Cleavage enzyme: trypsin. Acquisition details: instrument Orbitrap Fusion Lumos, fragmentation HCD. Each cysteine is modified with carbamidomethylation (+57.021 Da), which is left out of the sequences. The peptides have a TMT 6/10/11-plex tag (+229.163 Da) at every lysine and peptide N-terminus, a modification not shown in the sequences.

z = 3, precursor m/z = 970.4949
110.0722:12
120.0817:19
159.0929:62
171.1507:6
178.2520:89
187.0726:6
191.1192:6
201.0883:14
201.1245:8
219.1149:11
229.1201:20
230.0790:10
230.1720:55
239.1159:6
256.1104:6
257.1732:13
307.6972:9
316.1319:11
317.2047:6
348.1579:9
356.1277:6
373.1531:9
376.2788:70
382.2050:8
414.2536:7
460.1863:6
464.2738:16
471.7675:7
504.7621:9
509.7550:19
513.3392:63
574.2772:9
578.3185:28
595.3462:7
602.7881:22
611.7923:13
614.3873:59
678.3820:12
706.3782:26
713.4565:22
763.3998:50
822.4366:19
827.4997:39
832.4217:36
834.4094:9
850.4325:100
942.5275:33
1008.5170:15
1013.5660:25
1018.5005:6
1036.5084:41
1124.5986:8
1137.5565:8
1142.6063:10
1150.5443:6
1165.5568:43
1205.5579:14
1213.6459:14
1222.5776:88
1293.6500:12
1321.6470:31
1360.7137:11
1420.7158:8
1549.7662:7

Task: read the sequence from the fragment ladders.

With m/z 970.4949 and charge 3+, the precursor has a neutral mass of 2908.463 Da.

Series: y; read from: C-terminus; start: water plus a proton (19.018):
y1 376.2788: +357.2610 = K(+229.16)
y2 513.3392: +137.0604 = H
y3 614.3873: +101.0481 = T
y4 713.4565: +99.0692 = V
y5 827.4997: +114.0432 = N
y6 942.5275: +115.0278 = perhaps D
y7 1013.5660: +71.0385 = A
y8 1142.6063: +129.0403 = E
y9 1213.6459: +71.0396 = A
y10 1360.7137: +147.0678 = F
How far from the last y ion to MH+? 1548.76 = unidentified residues

b ladder as read from the N-terminus, with a proton (1.007) as the base:
b1 317.2047: +316.1974 = S with the terminal +229.16
b2 464.2738: +147.0691 = F
b3 578.3185: +114.0447 = N
b4 706.3782: +128.0597 = Q
b5 763.3998: +57.0216 = G
b6 850.4325: +87.0327 = S
b7 1036.5084: +186.0759 = W
b8 1165.5568: +129.0484 = E
b9 1222.5776: +57.0208 = G
b10 1321.6470: +99.0694 = V
b11 1420.7158: +99.0688 = V
b12 1549.7662: +129.0504 = E

Reading, N- to C-terminus: SFNQGSWEGVVEFAEA[115.0278 Da]NVTHK (unresolved stretches are given as masses).

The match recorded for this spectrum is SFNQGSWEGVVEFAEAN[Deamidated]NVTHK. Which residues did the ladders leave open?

N[Deamidated] accounts for the 115.0278 gap (calc. 115.027).
Peptide mass: 2908.440 Da (calculated).

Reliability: confident
Annotation:
ion	m/z
immonium H	110.0722
immonium F	120.0817
immonium W	159.0929
internal EG	187.0726
internal FA-CO	191.1192
internal AE	201.0883
internal VT	201.1245
internal FA	219.1149
internal VE	229.1201
internal N[Deamidated]N	230.0790
tag ion	230.1720
internal TH	239.1159
y2++	257.1732
y3++	307.6972
internal WE	316.1319
b1+	317.2047
internal EFA	348.1579
internal WEG	373.1531
y1+	376.2788
y5++	414.2536
internal GSWE	460.1863
b2+	464.2738
y6++	471.7675
y2+	513.3392
b3+	578.3185
y3+	614.3873
a4+	678.3820
b4+	706.3782
y4+	713.4565
b5+	763.3998
a6+	822.4366
y5+	827.4997
b6-H2O+	832.4217
b6+	850.4325
y6+	942.5275
a7+	1008.5170
y7+	1013.5660
b7-H2O+	1018.5005
b7+	1036.5084
y8-H2O+	1124.5986
a8+	1137.5565
y8+	1142.6063
b8+	1165.5568
b9-NH3+	1205.5579
y9+	1213.6459
b9+	1222.5776
a10+	1293.6500
b10+	1321.6470
y10+	1360.7137
b11+	1420.7158
b12+	1549.7662